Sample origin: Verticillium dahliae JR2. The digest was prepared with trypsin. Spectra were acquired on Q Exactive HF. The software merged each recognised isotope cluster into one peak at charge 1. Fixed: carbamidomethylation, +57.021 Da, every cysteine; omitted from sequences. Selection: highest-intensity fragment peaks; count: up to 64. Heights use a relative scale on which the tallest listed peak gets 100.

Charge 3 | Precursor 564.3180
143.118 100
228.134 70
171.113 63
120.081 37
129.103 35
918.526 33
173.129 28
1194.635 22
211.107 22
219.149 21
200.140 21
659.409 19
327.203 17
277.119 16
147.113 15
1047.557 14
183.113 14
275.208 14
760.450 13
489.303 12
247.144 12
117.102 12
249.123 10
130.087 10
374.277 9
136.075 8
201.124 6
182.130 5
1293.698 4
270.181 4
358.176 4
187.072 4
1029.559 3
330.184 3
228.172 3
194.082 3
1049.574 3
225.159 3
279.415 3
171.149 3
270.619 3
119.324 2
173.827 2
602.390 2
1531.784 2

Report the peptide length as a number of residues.
Residues: 16.

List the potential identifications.
  AVVQVFEGTTGIDVKK	0.99

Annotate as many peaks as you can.
y1+ (147.113), y2+ (275.208), y3+ (374.277), y4+ (489.303), y5+ (602.390), y6+ (659.409), y7+ (760.450), y9+ (918.526), y11+ (1194.635), y12+ (1293.698), b2+ (171.113), b3+ (270.181), y1-H2O+ (129.103), y1-NH3+ (130.087), y10-H2O+ (1029.559), a2+ (143.118), internal EG (187.072), internal VQ-CO (200.140), internal VF-CO (219.149), internal VQ (228.134), internal VK (228.172), internal VF (247.144), internal FE-CO (249.123), internal FE (277.119), internal VVQ (327.203), Imm-F (120.081)